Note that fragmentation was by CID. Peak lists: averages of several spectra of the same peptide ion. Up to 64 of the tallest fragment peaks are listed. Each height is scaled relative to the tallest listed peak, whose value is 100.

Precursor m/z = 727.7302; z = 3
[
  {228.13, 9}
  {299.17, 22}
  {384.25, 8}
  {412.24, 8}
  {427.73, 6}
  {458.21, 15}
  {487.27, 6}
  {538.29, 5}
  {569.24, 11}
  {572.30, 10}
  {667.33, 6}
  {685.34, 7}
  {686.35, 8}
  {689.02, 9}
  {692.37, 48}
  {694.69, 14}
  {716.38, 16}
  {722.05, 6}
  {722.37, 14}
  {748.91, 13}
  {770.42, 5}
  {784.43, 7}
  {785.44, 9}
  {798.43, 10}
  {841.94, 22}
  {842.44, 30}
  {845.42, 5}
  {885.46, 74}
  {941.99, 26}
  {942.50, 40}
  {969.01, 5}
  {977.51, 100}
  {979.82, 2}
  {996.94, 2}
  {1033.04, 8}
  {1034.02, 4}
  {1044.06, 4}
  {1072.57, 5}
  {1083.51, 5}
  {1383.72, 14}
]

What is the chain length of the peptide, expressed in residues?
Residue count: 20.

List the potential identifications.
{"VQALSDAIPVDVKEEIQQAK": "99%"}

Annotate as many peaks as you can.
228.13 (b2) | 299.17 (b3) | 384.25 (a4) | 412.24 (b4) | 487.27 (y8^2+) | 667.33 (b7-18) | 685.34 (b7) | 692.37 (y12^2+) | 694.69 (y19^3+) | 716.38 (y6) | 722.05 (parent-17^3+) | 722.37 (parent-17^3+ isotope) | 748.91 (y13^2+) | 770.42 (a8) | 784.43 (y14^2+) | 798.43 (b8) | 841.94 (y15^2+) | 842.44 (y15^2+ isotope) | 845.42 (y7) | 885.46 (y16^2+) | 941.99 (y17^2+) | 942.50 (y17^2+ isotope) | 969.01 (y18-17^2+) | 977.51 (y18^2+) | 1033.04 (y19-17^2+) | 1072.57 (y9) | 1383.72 (y12)